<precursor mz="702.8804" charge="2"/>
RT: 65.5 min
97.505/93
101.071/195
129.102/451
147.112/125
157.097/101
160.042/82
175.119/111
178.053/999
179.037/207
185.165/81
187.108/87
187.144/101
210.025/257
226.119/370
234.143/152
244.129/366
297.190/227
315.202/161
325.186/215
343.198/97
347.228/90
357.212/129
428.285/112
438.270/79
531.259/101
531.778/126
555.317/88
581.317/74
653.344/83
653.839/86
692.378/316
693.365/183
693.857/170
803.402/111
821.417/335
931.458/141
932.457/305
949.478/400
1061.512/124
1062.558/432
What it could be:
1. VGSVLQEGCGKISK (99%)
Modifications: none; Elemental formula: C59H105N17O20S; Intensity explained: 62%; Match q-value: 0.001; Source protein: Succinate dehydrogenase [ubiquinone] flavoprotein subunit, mitochondrial (SDHA, P31040); Species: Homo sapiens
Ions assigned:
mz,ion
147.112,y1
234.143,y2
347.228,y3
692.378,y7
821.417,y8
949.478,y9
1062.558,y10
531.778,y10^2+
581.317,y11^2+
653.344,y13^2+
157.097,b2
244.129,b3
343.198,b4
803.402,y8-H2O
931.458,y9-H2O
932.457,y9-NH3
226.119,b3-H2O
325.186,b4-H2O
438.270,b5-H2O
129.102,a2
315.202,a4
187.108,internal-SV
357.212,internal-GSVL
101.071,immonium Q

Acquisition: The study's record names Homo sapiens and Mus musculus. Proteolytic enzyme: trypsin. Spectra were acquired on Q Exactive.